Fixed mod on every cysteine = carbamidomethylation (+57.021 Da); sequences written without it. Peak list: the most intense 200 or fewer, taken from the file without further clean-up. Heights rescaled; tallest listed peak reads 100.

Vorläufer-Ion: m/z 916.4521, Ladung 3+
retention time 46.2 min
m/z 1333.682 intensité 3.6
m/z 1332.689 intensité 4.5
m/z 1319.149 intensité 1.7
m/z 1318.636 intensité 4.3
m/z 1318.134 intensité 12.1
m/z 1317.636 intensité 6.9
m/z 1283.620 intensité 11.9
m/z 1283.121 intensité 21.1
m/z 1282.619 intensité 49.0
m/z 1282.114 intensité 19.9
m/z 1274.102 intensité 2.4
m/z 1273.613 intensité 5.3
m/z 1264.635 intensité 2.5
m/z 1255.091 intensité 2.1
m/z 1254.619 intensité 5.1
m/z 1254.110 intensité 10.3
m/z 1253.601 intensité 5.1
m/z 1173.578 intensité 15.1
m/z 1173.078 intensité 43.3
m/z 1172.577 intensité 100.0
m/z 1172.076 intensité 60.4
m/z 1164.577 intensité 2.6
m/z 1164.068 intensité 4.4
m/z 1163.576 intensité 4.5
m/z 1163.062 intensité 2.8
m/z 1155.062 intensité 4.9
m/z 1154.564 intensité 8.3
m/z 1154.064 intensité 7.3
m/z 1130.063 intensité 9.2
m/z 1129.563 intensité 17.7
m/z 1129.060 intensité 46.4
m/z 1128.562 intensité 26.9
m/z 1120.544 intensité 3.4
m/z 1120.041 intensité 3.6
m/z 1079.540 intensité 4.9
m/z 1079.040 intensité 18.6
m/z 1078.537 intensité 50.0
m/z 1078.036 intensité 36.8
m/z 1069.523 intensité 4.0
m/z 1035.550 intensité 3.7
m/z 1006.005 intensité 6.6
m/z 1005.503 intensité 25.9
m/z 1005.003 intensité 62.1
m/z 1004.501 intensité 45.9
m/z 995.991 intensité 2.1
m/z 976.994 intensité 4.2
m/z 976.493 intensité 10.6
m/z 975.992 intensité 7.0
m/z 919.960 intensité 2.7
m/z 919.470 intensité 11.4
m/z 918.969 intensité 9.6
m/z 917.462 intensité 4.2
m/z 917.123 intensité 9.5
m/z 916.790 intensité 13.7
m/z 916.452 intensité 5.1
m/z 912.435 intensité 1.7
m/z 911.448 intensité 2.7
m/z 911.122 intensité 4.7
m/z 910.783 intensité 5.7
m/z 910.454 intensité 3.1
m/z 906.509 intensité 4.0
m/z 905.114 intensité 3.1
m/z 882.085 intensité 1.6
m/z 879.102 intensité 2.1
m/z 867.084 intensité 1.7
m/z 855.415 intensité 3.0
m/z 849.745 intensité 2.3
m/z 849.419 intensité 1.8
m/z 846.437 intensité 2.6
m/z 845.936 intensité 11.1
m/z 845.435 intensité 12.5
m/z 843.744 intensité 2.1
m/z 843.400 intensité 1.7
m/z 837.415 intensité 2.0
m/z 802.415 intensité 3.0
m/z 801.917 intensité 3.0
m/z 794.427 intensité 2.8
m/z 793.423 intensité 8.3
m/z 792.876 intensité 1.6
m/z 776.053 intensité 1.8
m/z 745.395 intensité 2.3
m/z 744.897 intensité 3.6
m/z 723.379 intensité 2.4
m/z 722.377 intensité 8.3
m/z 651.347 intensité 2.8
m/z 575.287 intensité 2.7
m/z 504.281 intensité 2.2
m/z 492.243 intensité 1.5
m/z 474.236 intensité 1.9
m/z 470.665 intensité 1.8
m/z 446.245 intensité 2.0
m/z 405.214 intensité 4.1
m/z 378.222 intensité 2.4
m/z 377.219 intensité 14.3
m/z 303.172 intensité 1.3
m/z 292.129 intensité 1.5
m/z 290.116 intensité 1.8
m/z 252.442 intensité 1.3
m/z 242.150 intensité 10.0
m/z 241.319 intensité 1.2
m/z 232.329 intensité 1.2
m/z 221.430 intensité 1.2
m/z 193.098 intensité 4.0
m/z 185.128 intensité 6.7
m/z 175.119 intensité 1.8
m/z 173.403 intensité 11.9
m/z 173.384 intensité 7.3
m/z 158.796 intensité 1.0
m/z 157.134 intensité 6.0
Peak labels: y1 (175.119) | y4 (504.281) | y5 (651.347) | y6 (722.377) | y7 (793.423) | y8 (906.509) | y9 (1035.550) | y12 (1332.689) | y13^2+ (744.897) | y14^2+ (801.917) | y15^2+ (845.435) | y16^2+ (918.969) | y17^2+ (975.992) | y18^2+ (1004.501) | y19^2+ (1078.036) | y20^2+ (1128.562) | y21^2+ (1172.076) | y22^2+ (1253.601) | y23^2+ (1282.114) | y24^2+ (1317.636) | b2 (185.128) | b3 (242.150) | b4 (405.214) | b5 (492.243) | y18-NH3^2+ (995.991) | y19-NH3^2+ (1069.523) | y20-NH3^2+ (1120.041) | y21-H2O^2+ (1163.062) | y23-NH3^2+ (1273.613) | b5-H2O (474.236) | b6-H2O (575.287) | a2 (157.134) | a4 (377.219) | precursor-H2O^3+ (910.454) | precursor-NH3^3+ (910.783) | precursor^3+ (916.452) | AGY internal (292.129) | a4 13C (378.222) | y6 13C (723.379) | y13^2+ 13C (745.395) | y7 13C (794.427) | y14^2+ 13C (802.415) | y15^2+ 13C (845.936) | y15^2+ 13C2 (846.437) | precursor-NH3^3+ 13C (911.122) | precursor^3+ 13C (916.790) | precursor^3+ 13C2 (917.123) | precursor^3+ 13C3 (917.462) | y16^2+ 13C (919.470) | y17^2+ 13C (976.493) | y17^2+ 13C2 (976.994) | y18^2+ 13C (1005.003) | y18^2+ 13C2 (1005.503) | y18^2+ 13C3 (1006.005) | y19^2+ 13C (1078.537) | y19^2+ 13C2 (1079.040) | y19^2+ 13C3 (1079.540) | y20-NH3^2+ 13C (1120.544) | y20^2+ 13C (1129.060) | y20^2+ 13C2 (1129.563) | y20^2+ 13C3 (1130.063) | y21^2+ 13C (1172.577) | y21^2+ 13C2 (1173.078) | y21^2+ 13C3 (1173.578) | y22^2+ 13C (1254.110) | y22^2+ 13C2 (1254.619) | y23^2+ 13C (1282.619) | y23^2+ 13C2 (1283.121) | y23^2+ 13C3 (1283.620) | y24^2+ 13C (1318.134) | y24^2+ 13C2 (1318.636) | y24^2+ 13C3 (1319.149) | y12 13C (1333.682)
Sequences that fit:
- LAGYSTFGNFSNRPAEELAAFLSER, probability 99%
Theoretical neutral mass: 2746.3351 Da
Explained intensity: 90%
Backbone bonds with an ion: 20 of 24
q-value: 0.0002
Taxon: Ferrimicrobium acidiphilum
Neutral mass: 2746.334 Da

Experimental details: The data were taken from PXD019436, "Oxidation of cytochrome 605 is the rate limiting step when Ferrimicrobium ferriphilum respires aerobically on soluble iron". Taxon: Ferrimicrobium acidiphilum DSM 19497. Experimental condition: run type: fraction series; strain: DSM 19497; material: cells; fraction: basic reverse phase fraction 03. The digest was prepared with trypsin. Acquisition: HCD on Orbitrap Fusion.